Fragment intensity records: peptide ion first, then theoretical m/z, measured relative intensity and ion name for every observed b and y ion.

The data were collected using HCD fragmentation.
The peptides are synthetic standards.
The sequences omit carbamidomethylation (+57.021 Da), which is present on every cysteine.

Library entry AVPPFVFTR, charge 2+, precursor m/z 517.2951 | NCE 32
171.11 [2] <b2>
383.72 [22] <y6++>
423.24 [3] <y3>
432.24 [100] <y7++>
522.30 [4] <y4>
669.37 [5] <y5>
766.42 [16] <y6>
863.48 [9] <y7>

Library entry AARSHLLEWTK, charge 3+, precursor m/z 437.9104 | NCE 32
143.08 [1] <b2>
147.11 [23] <y1>
262.14 [31] <b5++>
299.18 [4] <b3>
318.68 [33] <b6++>
375.22 [18] <b7++>
386.21 [5] <b4>
434.24 [22] <y3>
439.75 [26] <b8++>
523.27 [100] <b5>
532.79 [4] <b9++>
563.28 [21] <y4>
583.31 [3] <b10++>
585.32 [2] <y9++>
620.84 [3] <y10++>
636.36 [21] <b6>
676.37 [28] <y5>
749.44 [6] <b7>
789.45 [6] <y6>
878.48 [16] <b8>

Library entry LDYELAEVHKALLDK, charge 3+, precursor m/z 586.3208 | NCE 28
147.11 [5] <y1>
229.12 [27] <b2>
262.14 [6] <y2>
375.22 [3] <y3>
392.18 [5] <b3>
412.75 [2] <y7++>
462.29 [4] <y8++>
488.31 [2] <y4>
521.22 [4] <b4>
526.81 [4] <y9++>
559.34 [4] <y5>
562.33 [22] <y10++>
618.87 [49] <y11++>
683.39 [35] <y12++>
687.44 [4] <y6>
691.87 [4] <b12++>
705.35 [1] <b6>
764.92 [100] <y13++>
805.92 [1] <b14++>
822.44 [65] <y14++>
824.50 [8] <y7>
923.57 [5] <y8>
1052.61 [5] <y9>
1123.65 [5] <y10>
1236.73 [2] <y11>
1382.73 [2] <b12>

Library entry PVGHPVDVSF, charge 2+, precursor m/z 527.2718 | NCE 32
166.09 [100] <y1>
197.13 [7] <b2>
253.12 [59] <y2>
254.15 [5] <b3>
294.17 [3] <b6++>
351.68 [69] <b7++>
352.19 [20] <y3>
391.21 [43] <b4>
401.22 [9] <b8++>
444.73 [5] <b9++>
488.26 [3] <b5>
587.33 [10] <b6>
663.33 [6] <y6>
702.36 [45] <b7>
801.43 [34] <b8>
857.42 [6] <y8>
888.46 [18] <b9>

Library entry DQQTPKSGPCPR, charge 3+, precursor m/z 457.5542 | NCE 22
244.09 [37] <b2>
265.13 [7] <y4++>
272.17 [3] <y2>
293.64 [2] <y5++>
337.16 [2] <y6++>
372.15 [6] <b3>
401.21 [4] <y7++>
432.20 [4] <y3>
449.73 [52] <y8++>
473.20 [6] <b4>
500.26 [54] <y9++>
529.26 [5] <y4>
564.28 [100] <y10++>
586.28 [2] <y5>
673.31 [5] <y6>
898.46 [3] <y8>